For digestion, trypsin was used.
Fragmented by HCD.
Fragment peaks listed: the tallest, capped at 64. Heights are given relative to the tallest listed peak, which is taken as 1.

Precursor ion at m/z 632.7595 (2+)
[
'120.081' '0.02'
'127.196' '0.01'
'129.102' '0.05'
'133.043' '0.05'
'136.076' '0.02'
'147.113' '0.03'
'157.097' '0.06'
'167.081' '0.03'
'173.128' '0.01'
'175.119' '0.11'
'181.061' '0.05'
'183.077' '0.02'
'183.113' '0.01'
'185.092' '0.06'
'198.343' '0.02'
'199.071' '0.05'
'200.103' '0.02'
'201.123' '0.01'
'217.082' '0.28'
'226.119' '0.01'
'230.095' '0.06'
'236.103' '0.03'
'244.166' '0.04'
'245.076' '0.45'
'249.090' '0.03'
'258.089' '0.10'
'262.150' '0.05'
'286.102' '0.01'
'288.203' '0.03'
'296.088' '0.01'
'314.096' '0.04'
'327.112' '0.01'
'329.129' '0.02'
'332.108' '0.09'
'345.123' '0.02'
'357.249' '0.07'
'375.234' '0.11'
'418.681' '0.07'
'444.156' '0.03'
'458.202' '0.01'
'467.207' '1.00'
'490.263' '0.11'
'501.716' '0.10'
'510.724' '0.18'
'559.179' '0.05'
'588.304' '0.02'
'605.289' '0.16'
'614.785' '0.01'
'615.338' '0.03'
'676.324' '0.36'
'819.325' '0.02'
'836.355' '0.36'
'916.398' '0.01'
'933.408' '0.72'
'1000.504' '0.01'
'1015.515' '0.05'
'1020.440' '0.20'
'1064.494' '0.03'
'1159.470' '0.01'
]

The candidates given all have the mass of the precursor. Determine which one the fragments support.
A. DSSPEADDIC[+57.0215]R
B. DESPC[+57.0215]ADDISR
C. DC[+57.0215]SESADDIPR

Option: B; peptide: DESPC[+57.0215]ADDISR.

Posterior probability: 99%
Annotated peaks: 175.12: y(1); 262.15: y(2); 375.23: y(3); 490.26: y(4); 605.29: y(5); 676.32: y(6); 836.36: y(7); 418.68: y(7)²⁺; 933.41: y(8); 467.21: y(8)²⁺; 1020.44: y(9); 510.72: y(9)²⁺; 245.08: b(2); 332.11: b(3); 819.33: y(7)-NH3; 458.20: y(8)-H2O²⁺; 501.72: y(9)-H2O²⁺; 314.10: b(3)-H2O; 217.08: a(2); 157.10: internal-SP-CO; 167.08: internal-SP-H2O; 173.13: internal-IS-CO; 183.11: internal-IS-H2O; 185.09: internal-SP; 201.12: internal-IS; 230.10: internal-PC[+57.0215]-CO; 258.09: internal-PC[+57.0215]; 327.11: internal-SPC[+57.0215]-H2O; 329.13: internal-PC[+57.0215]A; 345.12: internal-SPC[+57.0215]; 444.16: internal-PC[+57.0215]AD; 559.18: internal-PC[+57.0215]ADD; 133.04: imm C(cam)